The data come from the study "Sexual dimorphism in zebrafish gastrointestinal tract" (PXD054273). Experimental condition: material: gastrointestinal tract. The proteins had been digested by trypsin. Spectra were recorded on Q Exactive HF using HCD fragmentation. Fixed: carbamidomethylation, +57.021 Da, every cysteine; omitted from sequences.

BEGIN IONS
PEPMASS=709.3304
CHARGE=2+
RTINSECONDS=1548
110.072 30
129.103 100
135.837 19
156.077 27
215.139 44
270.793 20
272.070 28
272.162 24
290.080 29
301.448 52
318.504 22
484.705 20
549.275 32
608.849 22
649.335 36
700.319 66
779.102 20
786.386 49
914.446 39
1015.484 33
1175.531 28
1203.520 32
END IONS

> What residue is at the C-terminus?
V = valine.

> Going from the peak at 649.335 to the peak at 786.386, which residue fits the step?
Delta = 137.051; match: histidine (H) (residue mass 137.059).

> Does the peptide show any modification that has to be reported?
No modification to report.

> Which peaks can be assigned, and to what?
215.14 is y2, 649.34 is y5, 786.39 is y6, 914.45 is y7, 290.08 is b2, 1203.52 is b9, 272.07 is b2-H2O, 1175.53 is a9, 700.32 is prec-H2O²⁺, 110.07 is H immonium

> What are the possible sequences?
ECLTQHYRDPV
Match probability: 99%
Lower-ranked matches: none

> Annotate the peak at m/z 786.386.
mz=786.386; ion=y6; description=the last 6 residues (HYRDPV), charge 1+

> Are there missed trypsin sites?
Count: 1. Location: after R8.

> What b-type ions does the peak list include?
b2 and b9.